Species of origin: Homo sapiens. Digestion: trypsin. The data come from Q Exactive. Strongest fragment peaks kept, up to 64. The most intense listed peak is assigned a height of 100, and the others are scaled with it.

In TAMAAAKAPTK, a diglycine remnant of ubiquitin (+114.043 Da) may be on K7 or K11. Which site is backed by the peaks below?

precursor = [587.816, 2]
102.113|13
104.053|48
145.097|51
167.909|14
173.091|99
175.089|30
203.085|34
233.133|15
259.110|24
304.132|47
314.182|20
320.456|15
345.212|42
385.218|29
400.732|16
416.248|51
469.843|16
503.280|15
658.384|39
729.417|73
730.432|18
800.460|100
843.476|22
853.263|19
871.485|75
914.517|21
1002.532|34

The signal assigned to y3 at 345.212 and y4 at 416.248 is compatible with K7 and not with K11. K7 bears the modification, and the peptide is TAMAAAK[GG]APTK.

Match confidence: secure, 99%
Fragment matches: y3 = 345.212 | y4 = 416.248 | y5 = 658.384 | y6 = 729.417 | y7 = 800.460 | y7²⁺ = 400.732 | y8 = 871.485 | y9 = 1002.532 | b2 = 173.091 | b3 = 304.132 | a2 = 145.097 | int(AM-CO) = 175.089 | int(AM) = 203.085 | int(AK[GG]) = 314.182 | int(AAK[GG]) = 385.218 | imm M = 104.053